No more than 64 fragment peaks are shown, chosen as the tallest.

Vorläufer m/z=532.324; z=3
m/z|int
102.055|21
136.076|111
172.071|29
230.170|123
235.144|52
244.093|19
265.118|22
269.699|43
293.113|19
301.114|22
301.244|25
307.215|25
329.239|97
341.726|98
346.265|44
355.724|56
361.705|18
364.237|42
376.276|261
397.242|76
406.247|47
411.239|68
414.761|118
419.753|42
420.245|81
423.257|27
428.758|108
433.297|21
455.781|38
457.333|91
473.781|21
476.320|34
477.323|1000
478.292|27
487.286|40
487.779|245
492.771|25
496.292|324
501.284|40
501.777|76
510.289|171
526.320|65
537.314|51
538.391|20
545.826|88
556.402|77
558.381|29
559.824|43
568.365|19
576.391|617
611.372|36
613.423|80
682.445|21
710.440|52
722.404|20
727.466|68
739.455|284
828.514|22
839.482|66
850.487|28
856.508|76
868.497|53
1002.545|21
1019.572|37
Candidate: VK[+229.1629]VGNEYVTK[+229.1629]
Confidence in the match: 99%
Mods: a TMT 6/10/11-plex tag on K2 and a TMT 6/10/11-plex tag on K10; Elemental formula: C67[13C]8H125N15[15N]2O20; Explained intensity: 71%; Backbone bonds with an ion: 8 of 9; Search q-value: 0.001; Observed mass: 1593.950 Da; Residues the ladder does not order: V1-K2
Labelled peaks:
102.055	E immonium
136.076	Y immonium
172.071	int GN
230.170	intact tag
244.093	int NE
265.118	int EY-28
269.699	b3-18^2
293.113	int EY
301.114	int GNE
307.215	b4^2
355.724	b5-17^2
364.237	b5^2
376.276	y1
419.753	b6-18^2
420.245	b6-17^2
428.758	b6^2
457.333	b2
477.323	y2
501.284	b7-18^2
501.777	b7-17^2
510.289	b7^2
526.320	parent-18^3
538.391	b3-18
556.402	b3
558.381	y3-18
559.824	b8^2
576.391	y3
613.423	b4
710.440	b5-17
727.466	b5
739.455	y4
828.514	a6
839.482	b6-17
850.487	y5-18
856.508	b6
868.497	y5
1002.545	b7-17
1019.572	b7

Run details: The biological material was derived from Mus musculus. Experimental condition: strain: C57BL/6J; material: quadriceps muscle; extract: TiO2 phosphopeptide enrichment (acetyl-lysine flow-through); sex: female; mixed groups: young, aged, aged + Corylin, pooled reference. Peptides were produced with trypsin as the protease. Acquisition was done on Orbitrap Fusion Lumos.